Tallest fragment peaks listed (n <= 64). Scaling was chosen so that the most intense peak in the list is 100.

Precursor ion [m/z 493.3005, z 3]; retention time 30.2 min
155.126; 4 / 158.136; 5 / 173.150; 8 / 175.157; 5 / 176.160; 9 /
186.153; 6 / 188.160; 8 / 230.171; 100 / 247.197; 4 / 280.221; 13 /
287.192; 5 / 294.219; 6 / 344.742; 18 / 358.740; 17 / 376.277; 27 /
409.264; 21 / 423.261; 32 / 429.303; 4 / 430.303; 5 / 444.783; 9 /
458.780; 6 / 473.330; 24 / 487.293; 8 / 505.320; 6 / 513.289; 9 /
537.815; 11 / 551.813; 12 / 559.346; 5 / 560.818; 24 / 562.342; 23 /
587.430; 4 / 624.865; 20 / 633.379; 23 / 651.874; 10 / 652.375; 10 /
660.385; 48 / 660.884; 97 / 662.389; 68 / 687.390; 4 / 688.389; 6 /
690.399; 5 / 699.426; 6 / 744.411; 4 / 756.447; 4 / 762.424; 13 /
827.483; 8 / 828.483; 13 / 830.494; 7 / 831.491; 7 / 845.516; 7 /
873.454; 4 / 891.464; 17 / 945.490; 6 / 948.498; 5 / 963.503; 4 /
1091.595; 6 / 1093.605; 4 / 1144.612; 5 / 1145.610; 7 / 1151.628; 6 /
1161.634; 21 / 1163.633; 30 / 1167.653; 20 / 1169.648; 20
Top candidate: (+229.16)-K(+229.16)EEAGEK(+229.16)
Confidence in the match: 99%
Precursor mass error: +2.7 ppm; Bonds covered: 6 of 6; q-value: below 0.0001; From protein: Neurofilament heavy polypeptide (Nefh, P19246); Position in protein: 953-959
Interpreted peaks:
155.126; 4 "n/a" / 158.136; 5 "n/a" / 173.150; 8 "n/a" / 175.157; 5 "n/a" / 176.160; 9 "n/a" /
186.153; 6 "n/a" / 188.160; 8 "n/a" / 230.171; 100 "cleaved tag" / 247.197; 4 "n/a" / 280.221; 13 "n/a" /
287.192; 5 "n/a" / 294.219; 6 "b1++" / 344.742; 18 "n/a" / 358.740; 17 "b2++" / 376.277; 27 "y1+" /
409.264; 21 "n/a" / 423.261; 32 "b3++" / 429.303; 4 "n/a" / 430.303; 5 "n/a" / 444.783; 9 "n/a" /
458.780; 6 "b4++" / 473.330; 24 "n/a" / 487.293; 8 "b5++" / 505.320; 6 "y2+" / 513.289; 9 "n/a" /
537.815; 11 "n/a" / 551.813; 12 "b6++" / 559.346; 5 "n/a" / 560.818; 24 "n/a" / 562.342; 23 "y3+" /
587.430; 4 "b1+" / 624.865; 20 "n/a" / 633.379; 23 "y4+" / 651.874; 10 "n/a" / 652.375; 10 "n/a" /
660.385; 48 "n/a" / 660.884; 97 "n/a" / 662.389; 68 "n/a" / 687.390; 4 "n/a" / 688.389; 6 "n/a" /
690.399; 5 "n/a" / 699.426; 6 "n/a" / 744.411; 4 "y5-H2O+" / 756.447; 4 "n/a" / 762.424; 13 "y5+" /
827.483; 8 "n/a" / 828.483; 13 "b3-NH3+" / 830.494; 7 "n/a" / 831.491; 7 "n/a" / 845.516; 7 "b3+" /
873.454; 4 "y6-H2O+" / 891.464; 17 "y6+" / 945.490; 6 "n/a" / 948.498; 5 "n/a" / 963.503; 4 "n/a" /
1091.595; 6 "n/a" / 1093.605; 4 "n/a" / 1144.612; 5 "n/a" / 1145.610; 7 "n/a" / 1151.628; 6 "n/a" /
1161.634; 21 "n/a" / 1163.633; 30 "n/a" / 1167.653; 20 "n/a" / 1169.648; 20 "n/a"

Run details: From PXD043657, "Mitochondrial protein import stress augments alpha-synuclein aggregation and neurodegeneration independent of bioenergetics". Sample: Mus musculus. Sample conditions: material: spinal cord, Triton X-100 insoluble fraction; extract: 0.5% Triton X-100 insoluble fraction. The digesting enzyme was trypsin. MS used: Orbitrap Fusion Lumos.